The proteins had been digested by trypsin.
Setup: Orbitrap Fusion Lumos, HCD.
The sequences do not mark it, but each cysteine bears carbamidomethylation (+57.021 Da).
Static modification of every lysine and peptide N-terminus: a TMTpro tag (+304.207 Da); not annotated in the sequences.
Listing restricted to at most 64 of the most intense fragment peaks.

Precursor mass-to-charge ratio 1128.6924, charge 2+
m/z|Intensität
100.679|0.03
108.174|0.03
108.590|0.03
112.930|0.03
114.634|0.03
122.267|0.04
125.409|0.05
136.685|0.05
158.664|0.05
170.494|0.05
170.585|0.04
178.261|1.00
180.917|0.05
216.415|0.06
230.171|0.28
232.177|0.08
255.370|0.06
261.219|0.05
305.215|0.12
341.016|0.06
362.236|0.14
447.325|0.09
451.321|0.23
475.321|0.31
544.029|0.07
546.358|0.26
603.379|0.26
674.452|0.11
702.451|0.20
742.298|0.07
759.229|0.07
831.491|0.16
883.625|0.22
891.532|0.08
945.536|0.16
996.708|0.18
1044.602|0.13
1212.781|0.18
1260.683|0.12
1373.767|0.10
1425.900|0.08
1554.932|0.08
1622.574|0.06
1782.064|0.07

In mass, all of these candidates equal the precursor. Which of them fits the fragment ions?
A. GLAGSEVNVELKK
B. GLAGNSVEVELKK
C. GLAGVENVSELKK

Choose C, GLAGVENVSELKK. b and y ions that find a matching peak: 11 for A, 11 for B and 18 for C.

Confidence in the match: secure
Labelled peaks: cleaved tag at 305.22, b1 at 362.24, a2 at 447.33, y1 at 451.32, b2 at 475.32, b3 at 546.36, b4 at 603.38, a5 at 674.45, b5 at 702.45, b6 at 831.49, y2 at 883.63, y11++ at 891.53, b7 at 945.54, y3 at 996.71, b8 at 1044.60, y5 at 1212.78, b10 at 1260.68, b11 at 1373.77, y7 at 1425.90, y8 at 1554.93, y11 at 1782.06